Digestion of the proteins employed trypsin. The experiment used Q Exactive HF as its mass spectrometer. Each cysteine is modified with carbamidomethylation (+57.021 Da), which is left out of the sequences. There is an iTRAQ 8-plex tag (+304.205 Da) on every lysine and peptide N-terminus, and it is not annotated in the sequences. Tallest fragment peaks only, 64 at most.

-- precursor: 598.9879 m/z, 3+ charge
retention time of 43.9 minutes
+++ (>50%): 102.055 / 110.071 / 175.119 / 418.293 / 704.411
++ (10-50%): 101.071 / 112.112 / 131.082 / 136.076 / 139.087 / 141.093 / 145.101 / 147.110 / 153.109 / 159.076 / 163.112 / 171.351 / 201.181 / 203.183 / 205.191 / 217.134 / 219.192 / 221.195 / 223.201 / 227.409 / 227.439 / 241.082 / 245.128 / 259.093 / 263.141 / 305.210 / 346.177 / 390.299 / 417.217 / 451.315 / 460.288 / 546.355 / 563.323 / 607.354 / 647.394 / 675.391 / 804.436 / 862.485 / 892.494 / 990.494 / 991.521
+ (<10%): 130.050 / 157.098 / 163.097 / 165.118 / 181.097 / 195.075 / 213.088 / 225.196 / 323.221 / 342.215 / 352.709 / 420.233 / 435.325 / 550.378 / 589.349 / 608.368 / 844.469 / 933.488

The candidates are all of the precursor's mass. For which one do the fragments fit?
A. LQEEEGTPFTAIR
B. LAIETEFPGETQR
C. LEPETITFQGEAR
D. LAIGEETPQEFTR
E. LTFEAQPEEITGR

A, LQEEEGTPFTAIR.

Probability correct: 99%
Matched peaks: y1+ = 175.12; y4+ = 460.29; y5+ = 607.35; y6+ = 704.41; y6++ = 352.71; y8+ = 862.49; y9+ = 991.52; b1+ = 418.29; b2+ = 546.36; b3+ = 675.39; b4+ = 804.44; b5+ = 933.49; b6+ = 990.49; y3-NH3+ = 342.22; y5-H2O+ = 589.35; y8-H2O+ = 844.47; a1+ = 390.30; a3+ = 647.39; TPF internal = 346.18; PFTA internal = 417.22; immonium Q = 101.07; immonium E = 102.06; intact tag = 305.21